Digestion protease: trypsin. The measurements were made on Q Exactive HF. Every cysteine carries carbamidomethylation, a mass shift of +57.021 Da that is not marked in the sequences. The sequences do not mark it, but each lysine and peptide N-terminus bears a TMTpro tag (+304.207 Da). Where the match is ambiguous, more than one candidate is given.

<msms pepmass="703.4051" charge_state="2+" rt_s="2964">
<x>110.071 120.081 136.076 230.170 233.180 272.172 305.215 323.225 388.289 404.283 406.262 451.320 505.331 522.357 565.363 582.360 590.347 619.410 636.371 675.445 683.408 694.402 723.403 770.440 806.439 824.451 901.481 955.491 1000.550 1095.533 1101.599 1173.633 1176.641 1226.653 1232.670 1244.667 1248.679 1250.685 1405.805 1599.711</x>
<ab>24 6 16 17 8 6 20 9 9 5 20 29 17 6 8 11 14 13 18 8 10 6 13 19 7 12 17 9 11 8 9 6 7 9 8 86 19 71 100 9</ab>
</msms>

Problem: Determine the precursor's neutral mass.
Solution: Result 1404.796 Da; calc: (m/z − 1.00728) × 2.

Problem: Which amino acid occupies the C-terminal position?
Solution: K = lysine.

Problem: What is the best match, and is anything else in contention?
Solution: TVMSTMK, very strong

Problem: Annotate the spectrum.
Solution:
ion	m/z
precursor	1405.805
y1	451.320
whole tag	305.215
b1	406.262
y4	770.440
b3	636.371
y5	901.481
b2	505.331
b4	723.403
b5	824.451
y2	582.360
y6	1000.550
y3	683.408
b6	955.491
b5-18	806.439
precursor-18^2	694.402

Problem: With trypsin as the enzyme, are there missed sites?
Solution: It has none.

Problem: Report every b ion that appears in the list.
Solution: b1, b2, b3, b4, b5 and b6.

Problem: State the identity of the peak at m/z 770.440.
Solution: Identity of m/z 770.440: y4 - the last 4 residues (STMK), charge 1+.